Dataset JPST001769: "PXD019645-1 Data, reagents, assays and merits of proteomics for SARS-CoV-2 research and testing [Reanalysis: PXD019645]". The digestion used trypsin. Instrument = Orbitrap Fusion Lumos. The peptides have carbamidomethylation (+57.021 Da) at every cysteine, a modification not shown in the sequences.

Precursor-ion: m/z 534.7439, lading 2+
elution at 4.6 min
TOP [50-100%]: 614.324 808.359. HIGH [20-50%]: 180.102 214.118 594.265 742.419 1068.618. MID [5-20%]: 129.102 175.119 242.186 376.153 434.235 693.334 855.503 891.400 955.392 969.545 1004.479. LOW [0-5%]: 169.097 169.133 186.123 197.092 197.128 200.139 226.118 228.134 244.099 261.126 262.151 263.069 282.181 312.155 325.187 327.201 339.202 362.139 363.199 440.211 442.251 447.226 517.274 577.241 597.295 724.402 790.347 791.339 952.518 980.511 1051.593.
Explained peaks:
y7	808.36
y5	594.27
y6	693.33
y1	175.12
y8-CH4SO	891.40
b3	376.15
y8	955.39
y4	434.24
y3	363.20
b2-CH4SO	197.13
b2	261.13
b3-CH4SO	312.16
M[+15.9949]DV internal	362.14
y2	262.15
y5-NH3	577.24
y7-H2O	790.35
y7-NH3	791.34
Peptide call: LM[+15.9949]DVCATSR [firm]
Precursor mass error: -0.7 ppm; Explained intensity: 31%; Cleavages seen: 8 of 8; Order not shown by the fragments: none